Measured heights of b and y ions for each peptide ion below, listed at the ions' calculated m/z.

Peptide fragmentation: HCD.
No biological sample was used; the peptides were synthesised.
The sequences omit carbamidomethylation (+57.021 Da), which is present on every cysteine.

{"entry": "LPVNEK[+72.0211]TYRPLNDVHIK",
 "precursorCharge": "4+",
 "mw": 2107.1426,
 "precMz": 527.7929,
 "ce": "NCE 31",
 "m_z": [147.113,199.132,211.144,248.666,260.197,280.164,306.179,310.213,363.201,377.211,397.256,424.255,468.269,496.324,519.291,538.282,546.320,553.298,587.317,600.320,611.351,627.851,633.343,635.843,665.693,678.375,692.385,725.394,753.414,778.433,806.920,842.954,899.976,935.531,949.510,1173.626],
 "I": [314,153,452,547,246,11,22,173,57,104,853,31,17,471,213,14,106,273,88,202,340,759,65,117,115,999,221,126,79,357,224,198,748,80,26,44],
 "assignment": ["y1","y3 2+","b2","y4 2+","y2","y7 3+","y5 2+","b3","y6 2+","b6 2+","y3","b4","y8 2+","y4","y12 3+","b13 3+","y9 2+","b5","b9 2+","y14 3+","y5","y10 2+","y15 3+","b10 2+","y16 3+","y11 2+","b11 2+","y6","b6","y12 2+","b13 2+","y13 2+","y14 2+","y8","y15 2+","b9"]}

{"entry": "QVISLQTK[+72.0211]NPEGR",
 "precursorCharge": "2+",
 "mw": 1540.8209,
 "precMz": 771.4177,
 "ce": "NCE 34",
 "m_z": [175.119,228.134,232.140,341.218,361.183,428.250,458.236,541.334,572.279,707.388,772.395,873.442,1001.501,1114.585,1201.617,1314.701,1413.770],
 "I": [264,426,200,130,18,39,375,24,294,155,458,597,633,305,999,732,17],
 "assignment": ["y1","b2","y2","b3","y3","b4","y4","b5","y5","y12 2+","y6","y7","y8","y9","y10","y11","y12"]}

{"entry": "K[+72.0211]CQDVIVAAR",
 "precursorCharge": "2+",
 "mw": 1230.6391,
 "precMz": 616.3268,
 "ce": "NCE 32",
 "m_z": [175.119,246.156,317.193,416.262,529.346,604.240,628.414,703.308,743.441,816.392,871.500,986.498,1031.530,1057.535],
 "I": [476,134,443,278,436,5,321,35,470,33,999,13,28,24],
 "assignment": ["y1","y2","y3","y4","y5","b4","y6","b5","y7","b6","y8","b8","y9","b9"]}

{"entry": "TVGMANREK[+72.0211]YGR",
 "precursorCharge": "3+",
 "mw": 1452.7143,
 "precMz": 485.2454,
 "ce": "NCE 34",
 "m_z": [175.119,201.123,232.140,258.145,395.204,595.320,598.796,627.306,640.309,724.362],
 "I": [999,298,86,147,66,151,103,213,457,268],
 "assignment": ["y1","b2","y2","b3","y3","y4","y9 2+","y10 2+","b11 2+","y5"]}

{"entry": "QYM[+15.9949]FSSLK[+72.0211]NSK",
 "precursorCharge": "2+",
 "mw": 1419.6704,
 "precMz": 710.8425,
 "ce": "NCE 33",
 "m_z": [147.113,234.145,292.129,331.198,348.188,439.165,491.764,548.304,565.282,586.233,661.388,748.420,835.452,873.381,982.520,1073.497,1129.556,1292.619],
 "I": [176,266,168,7,562,80,7,520,13,10,303,637,999,34,859,8,263,29],
 "assignment": ["y1","y2","b2","y5 2+","y3","b3","y8 2+","y4","y9 2+","b4","y5","y6","y7","b7","y8","b8","y9","y10"]}

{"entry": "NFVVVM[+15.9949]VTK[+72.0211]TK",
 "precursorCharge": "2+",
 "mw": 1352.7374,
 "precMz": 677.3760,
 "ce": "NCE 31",
 "m_z": [147.113,248.160,262.119,361.187,447.752,448.277,460.255,546.820,549.324,620.354,648.393,795.428,894.496,993.565,1092.633,1106.591,1207.639],
 "I": [183,29,658,999,49,138,108,28,172,16,62,162,187,333,253,14,22],
 "assignment": ["y1","y2","b2","b3","y7 2+","y3","b4","y9 2+","y4","y10 2+","y5","y6","y7","y8","y9","b9","b10"]}

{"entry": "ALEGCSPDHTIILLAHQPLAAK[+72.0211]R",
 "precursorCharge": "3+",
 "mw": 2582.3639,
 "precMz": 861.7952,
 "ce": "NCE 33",
 "m_z": [175.119,185.128,314.171,371.193,375.235,428.256,446.272,496.785,517.309,630.393,727.446,855.505,877.525,983.565,992.564,1027.081,1063.601,1135.607,1176.685,1289.769,1402.853,1515.937,1616.985],
 "I": [171,198,32,18,15,30,35,42,53,22,999,227,50,69,223,35,166,18,111,94,56,31,34],
 "assignment": ["y1","b2","b3","b4","y2","y7 2+","y3","y8 2+","y4","y5","y6","y7","y15 2+","y17 2+","y8","y18 2+","y9","y20 2+","y10","y11","y12","y13","y14"]}

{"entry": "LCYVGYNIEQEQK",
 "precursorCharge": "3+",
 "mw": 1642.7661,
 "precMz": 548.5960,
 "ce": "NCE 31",
 "m_z": [147.113,274.122,275.171,331.161,387.703,404.214,437.185,532.273,536.254,593.275,661.315,685.833,756.339,774.399,870.381,983.466,1051.505,1108.527],
 "I": [250,501,325,52,14,135,360,500,135,262,999,6,191,314,121,15,4,3],
 "assignment": ["y1","b2","y2","y5 2+","y6 2+","y3","b3","y4","b4","b5","y5","y11 2+","b6","y6","b7","b8","y8","y9"]}